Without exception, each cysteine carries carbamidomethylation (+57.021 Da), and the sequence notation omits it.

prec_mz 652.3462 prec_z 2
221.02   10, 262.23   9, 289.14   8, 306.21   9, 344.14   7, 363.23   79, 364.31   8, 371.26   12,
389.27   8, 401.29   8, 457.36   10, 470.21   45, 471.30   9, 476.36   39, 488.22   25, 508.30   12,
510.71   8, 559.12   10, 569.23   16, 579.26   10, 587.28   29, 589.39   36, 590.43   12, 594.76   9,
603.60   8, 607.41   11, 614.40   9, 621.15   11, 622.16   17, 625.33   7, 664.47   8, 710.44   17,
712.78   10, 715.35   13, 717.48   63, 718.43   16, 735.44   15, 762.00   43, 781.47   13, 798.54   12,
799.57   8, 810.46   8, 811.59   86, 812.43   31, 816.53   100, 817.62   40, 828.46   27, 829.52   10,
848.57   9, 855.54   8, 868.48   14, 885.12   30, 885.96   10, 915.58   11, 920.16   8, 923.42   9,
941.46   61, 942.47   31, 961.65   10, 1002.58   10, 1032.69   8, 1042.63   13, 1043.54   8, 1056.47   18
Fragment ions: 262.23: y2 +SR | 363.23: y3 +T | 476.36: y4 +L | 589.39: y5 +L | 717.48: y6 +Q | 816.53: y7 +V | 915.58: y8 +V | 1002.58: y9 +S | 389.27: b4 | 488.22: b5 +V | 587.28: b6 +V | 715.35: b7 +Q | 828.46: b8 +L | 941.46: b9 +L | 1042.63: b10 +T | 798.54: y7-18 | 470.21: b5-18 | 569.23: b6-18 | 810.46: b8-18 | 923.42: b9-18 | 364.31: y3+i | 471.30: b5-18+i | 590.43: y5+i | 718.43: y6+i | 817.62: y7+i | 829.52: b8+i | 942.47: b9+i | 1043.54: b10+i
Peptide call: DADSVVQLLTSR 99%
PTMs: none; Calculated monoisotopic mass: 1302.6779 Da; Mass error: -0.1 ppm; Explained intensity: 59%; Cleavages seen: 8 of 11; Source protein: Kinesin (TCDM_09020, V5BAX9); Position in protein: 73-84; Species: Trypanosoma cruzi; Observed mass: 1302.678 Da; Stretches of unproven order: D1-D3, S11-R12

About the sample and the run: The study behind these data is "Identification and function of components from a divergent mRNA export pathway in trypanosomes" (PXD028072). This sample is of Trypanosoma cruzi Dm28c origin. Digested with trypsin. The instrument in this experiment was LTQ Orbitrap XL ETD. Fragment tolerance: 0.5 m/z.